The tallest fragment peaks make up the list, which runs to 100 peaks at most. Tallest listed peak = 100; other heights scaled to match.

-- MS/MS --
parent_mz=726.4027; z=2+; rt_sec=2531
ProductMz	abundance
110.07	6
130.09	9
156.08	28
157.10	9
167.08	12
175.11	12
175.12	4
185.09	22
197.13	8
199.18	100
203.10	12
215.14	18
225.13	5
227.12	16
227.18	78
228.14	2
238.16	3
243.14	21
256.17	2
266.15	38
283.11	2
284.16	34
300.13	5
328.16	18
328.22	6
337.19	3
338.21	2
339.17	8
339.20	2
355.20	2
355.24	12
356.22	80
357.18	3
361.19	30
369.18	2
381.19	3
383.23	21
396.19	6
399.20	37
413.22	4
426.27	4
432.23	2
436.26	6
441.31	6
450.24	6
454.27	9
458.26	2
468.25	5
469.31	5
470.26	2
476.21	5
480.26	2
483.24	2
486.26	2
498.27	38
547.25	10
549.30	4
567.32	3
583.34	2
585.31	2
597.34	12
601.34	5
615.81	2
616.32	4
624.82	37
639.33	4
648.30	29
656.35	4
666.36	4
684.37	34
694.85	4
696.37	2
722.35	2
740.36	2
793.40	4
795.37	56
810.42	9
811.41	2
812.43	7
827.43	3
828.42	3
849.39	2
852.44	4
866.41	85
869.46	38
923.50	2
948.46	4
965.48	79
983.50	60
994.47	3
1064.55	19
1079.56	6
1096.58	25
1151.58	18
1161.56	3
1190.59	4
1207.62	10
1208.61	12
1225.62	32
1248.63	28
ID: IIEINGQSVVATAH
Assignment confidence: 0.99
Modified residues: none | Molecular formula: C63H106N18O21 | Calculated mass: 1450.7780 Da | Error: +8.8 ppm | Intensity explained: 50% | Source protein: Amyloid-beta A4 precursor protein-binding family A member 2 (APBA2, Q99767) | Location: 700-713 | Residues the ladder does not order: none
Assignments: y1 156.08, y2 227.12, y3 328.16, y4 399.20, y5 498.27, y6 597.34, y7 684.37, y8 812.43, y9 869.46, y10 983.50, y11 1096.58, y12 1225.62, b2 227.18, b3 356.22, b4 469.31, b5 583.34, y4-H2O 381.19, y5-H2O 480.26, y7-H2O 666.36, y10-H2O++ 483.24, y11-NH3 1079.56, y12-H2O 1207.62, y12-NH3 1208.61, b3-H2O 338.21, a2 199.18, a3 328.22, a4 441.31, internal IE-CO 215.14, internal IE-H2O 225.13, internal IN 228.14, internal IE 243.14, internal NGQ 300.13, internal EIN-H2O 339.17, internal EIN 357.18, internal INGQ 413.22, internal IEIN 470.26, H immonium 110.07

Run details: organism=Homo sapiens. Fragmentation by HCD.